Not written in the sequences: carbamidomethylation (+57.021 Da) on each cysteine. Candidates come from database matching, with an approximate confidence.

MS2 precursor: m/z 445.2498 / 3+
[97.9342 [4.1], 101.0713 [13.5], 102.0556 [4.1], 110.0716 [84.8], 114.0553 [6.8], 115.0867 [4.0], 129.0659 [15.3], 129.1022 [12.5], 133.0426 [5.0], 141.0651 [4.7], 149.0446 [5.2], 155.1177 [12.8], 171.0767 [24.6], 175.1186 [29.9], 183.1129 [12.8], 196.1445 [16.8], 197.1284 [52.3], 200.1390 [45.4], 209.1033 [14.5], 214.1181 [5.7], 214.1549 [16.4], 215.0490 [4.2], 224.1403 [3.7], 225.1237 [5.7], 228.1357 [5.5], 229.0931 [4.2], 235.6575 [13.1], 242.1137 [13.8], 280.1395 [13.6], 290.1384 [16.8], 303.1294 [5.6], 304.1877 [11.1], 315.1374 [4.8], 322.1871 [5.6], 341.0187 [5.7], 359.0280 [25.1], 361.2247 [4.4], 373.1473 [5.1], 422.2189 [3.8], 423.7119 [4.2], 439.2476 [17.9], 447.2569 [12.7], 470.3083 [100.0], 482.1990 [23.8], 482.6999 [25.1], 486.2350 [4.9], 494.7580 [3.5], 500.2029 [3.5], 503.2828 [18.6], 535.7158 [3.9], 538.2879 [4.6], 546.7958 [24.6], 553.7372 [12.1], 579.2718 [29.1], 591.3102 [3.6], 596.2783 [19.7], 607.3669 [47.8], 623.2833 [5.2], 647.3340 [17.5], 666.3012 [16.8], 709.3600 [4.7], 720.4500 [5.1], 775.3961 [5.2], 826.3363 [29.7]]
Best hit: QLSGNNIHPVVR
Conf.: 99%
Modifications: none
Precursor mass error: +1.0 ppm
Share of listed intensity explained: 55%
Backbone bonds with an ion: 6 of 11
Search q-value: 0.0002
From protein: C2 domain-containing protein (NEMVEDRAFT_v1g98802, A7RZG6)
Residues: 22-33
Protein's organism: Nematostella vectensis
Measured neutral mass: 1332.728 Da
Fragment ions: 470.3083 y_4, 110.0716 Imm-H, 197.1284 internal-PV, 607.3669 y_5, 200.1390 internal-NI-CO, 175.1186 y_1, 546.7958 y_10^2, 596.2783 b_6-H2O, 503.2828 y_9^2, 439.2476 prec-H2O^3, 214.1549 a_2, 101.0713 a_1, 235.6575 y_4^2, 304.1877 y_5^2, 225.1237 b_2-NH3, 228.1357 internal-NI, 373.1473 internal-SGNN, 720.4500 y_6, 709.3600 b_7-H2O, 538.2879 y_10-NH3^2, 423.7119 b_8-H2O^2, 229.0931 internal-NN, 224.1403 b_2-H2O

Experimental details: Sample origin: Nematostella vectensis. Peptides were generated by digestion with trypsin. Mass spectrometer: Q Exactive. Fragmentation method: HCD.